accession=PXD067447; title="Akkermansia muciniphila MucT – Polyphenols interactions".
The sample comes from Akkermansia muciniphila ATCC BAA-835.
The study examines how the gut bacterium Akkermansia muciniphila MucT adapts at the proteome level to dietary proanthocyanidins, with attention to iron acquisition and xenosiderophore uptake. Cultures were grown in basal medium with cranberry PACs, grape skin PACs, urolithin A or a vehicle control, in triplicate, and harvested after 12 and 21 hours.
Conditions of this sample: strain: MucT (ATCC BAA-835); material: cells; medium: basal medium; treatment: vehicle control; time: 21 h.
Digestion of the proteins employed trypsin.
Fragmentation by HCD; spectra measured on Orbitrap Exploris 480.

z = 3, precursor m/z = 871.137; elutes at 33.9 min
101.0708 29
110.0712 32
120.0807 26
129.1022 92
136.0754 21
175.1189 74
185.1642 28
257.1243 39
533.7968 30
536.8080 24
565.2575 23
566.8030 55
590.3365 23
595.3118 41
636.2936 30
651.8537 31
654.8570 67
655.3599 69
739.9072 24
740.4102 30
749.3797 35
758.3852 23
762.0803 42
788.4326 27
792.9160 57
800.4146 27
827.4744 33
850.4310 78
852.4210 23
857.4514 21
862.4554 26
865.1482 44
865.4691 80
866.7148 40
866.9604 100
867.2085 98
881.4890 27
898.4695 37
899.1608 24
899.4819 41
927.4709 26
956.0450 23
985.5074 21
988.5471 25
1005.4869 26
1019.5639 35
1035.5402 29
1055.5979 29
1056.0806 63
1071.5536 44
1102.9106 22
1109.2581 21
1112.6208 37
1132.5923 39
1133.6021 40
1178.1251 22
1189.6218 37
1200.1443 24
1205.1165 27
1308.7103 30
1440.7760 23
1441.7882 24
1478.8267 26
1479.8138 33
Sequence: LVDQGHRLFIELGPGKTLAGMMAR isolated at M+1
Certainty: weak
Measured neutral mass: 2610.389 Da (M+1 peak)
Annotated peaks:
imm. Q 101.07
imm. H 110.07
imm. F 120.08
y(1) 175.12
a(2) 185.16
b(9) 2+ 533.80
y(5) 565.26
y(11) 2+ 566.80
b(10) 2+ 590.34
y(12) 2+ 595.31
y(6) 636.29
y(13) 2+ 651.85
b(11) 2+ 654.86
b(11) 2+ iso1 655.36
b(13) 2+ 739.91
b(13) 2+ iso1 740.41
y(7) 749.38
b(14) 2+ 788.43
y(8) 850.43
y(10) 1035.54
y(11) 1132.59
y(21)-NH3 2+ 1133.60
y(12) 1189.62
b(11) 1308.71
b(13) 1478.83